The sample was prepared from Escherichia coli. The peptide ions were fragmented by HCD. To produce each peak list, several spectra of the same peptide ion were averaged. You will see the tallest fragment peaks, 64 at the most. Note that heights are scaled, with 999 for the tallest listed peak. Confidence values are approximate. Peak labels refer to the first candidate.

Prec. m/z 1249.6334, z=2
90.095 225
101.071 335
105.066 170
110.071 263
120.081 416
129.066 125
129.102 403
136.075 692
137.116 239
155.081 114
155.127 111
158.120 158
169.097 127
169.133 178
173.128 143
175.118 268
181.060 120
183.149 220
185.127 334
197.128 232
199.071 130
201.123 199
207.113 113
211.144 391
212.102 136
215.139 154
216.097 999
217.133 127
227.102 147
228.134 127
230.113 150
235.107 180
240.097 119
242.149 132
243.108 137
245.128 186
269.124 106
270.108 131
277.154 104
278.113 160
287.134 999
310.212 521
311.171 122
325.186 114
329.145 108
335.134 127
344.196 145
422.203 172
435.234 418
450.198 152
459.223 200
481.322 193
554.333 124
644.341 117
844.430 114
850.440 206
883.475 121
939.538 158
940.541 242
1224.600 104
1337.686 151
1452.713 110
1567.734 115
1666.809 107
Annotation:
101.071 Q immonium
136.075 Y immonium
175.118 y1
199.071 b2-NH3
216.097 b2
269.124 b3-H2O
270.108 b3-NH3
287.134 b3
422.203 a4
435.234 y3
450.198 b4
850.440 y7
1224.600 y10
1337.686 y11
1452.713 y12
1567.734 y13
1666.809 y14
Best hit: SQAYLGVLVDDLC[Carbamidomethyl]TLGTKEPYR
Estimated probability: 99%
Calculated monoisotopic mass: 2497.2523 Da
Organism: Escherichia coli
Residues whose order the peaks leave open: S1-Q2, L5-L8, C13-L15, G16-E19, P20-Y21